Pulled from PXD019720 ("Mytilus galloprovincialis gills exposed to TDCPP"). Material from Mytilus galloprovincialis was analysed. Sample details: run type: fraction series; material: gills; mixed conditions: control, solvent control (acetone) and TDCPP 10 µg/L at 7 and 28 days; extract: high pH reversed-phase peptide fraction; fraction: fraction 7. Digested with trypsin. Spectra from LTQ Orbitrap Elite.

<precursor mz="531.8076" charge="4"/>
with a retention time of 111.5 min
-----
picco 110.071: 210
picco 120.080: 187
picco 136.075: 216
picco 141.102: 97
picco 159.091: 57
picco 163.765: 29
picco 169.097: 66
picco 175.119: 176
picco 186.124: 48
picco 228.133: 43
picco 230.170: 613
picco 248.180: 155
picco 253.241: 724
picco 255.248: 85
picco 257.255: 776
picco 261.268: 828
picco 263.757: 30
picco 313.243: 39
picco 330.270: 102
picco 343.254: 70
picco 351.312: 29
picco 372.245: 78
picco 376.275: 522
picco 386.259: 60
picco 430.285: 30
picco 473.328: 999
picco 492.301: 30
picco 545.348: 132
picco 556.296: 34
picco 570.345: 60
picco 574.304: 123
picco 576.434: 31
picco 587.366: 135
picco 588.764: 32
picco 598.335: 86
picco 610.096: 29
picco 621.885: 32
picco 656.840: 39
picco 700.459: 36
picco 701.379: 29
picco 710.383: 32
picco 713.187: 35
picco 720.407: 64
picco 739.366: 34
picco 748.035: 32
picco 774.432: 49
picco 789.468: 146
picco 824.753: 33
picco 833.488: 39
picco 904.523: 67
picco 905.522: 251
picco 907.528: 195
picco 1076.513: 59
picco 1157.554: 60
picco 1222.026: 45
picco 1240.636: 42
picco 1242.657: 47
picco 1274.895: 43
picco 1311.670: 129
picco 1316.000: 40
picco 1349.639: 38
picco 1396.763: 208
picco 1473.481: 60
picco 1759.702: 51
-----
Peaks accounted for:
376.275	y1 +K(tmt)
473.328	y2 +P
587.366	y3 +N
700.459	y4 +L
833.488	y10 2+
372.245	b2 +(tmt)-AA
574.304	b4 +SD
1311.670	b8
570.345	y3-NH3
556.296	b4-H2O
136.075	immonium Y
230.170	whole tag
Possible sequences:
  (tmt)-AASDK(tmt)YC(cam)GLLNPK(tmt) | 99%
Theoretical neutral mass: 2123.2017 Da | Share of listed intensity explained: 34% | Protein: Zonadhesin (MGAL_10B036615, A0A8B6D481) | Taxon: Mytilus galloprovincialis | Residues whose order the peaks leave open: A1-A2, K5-G8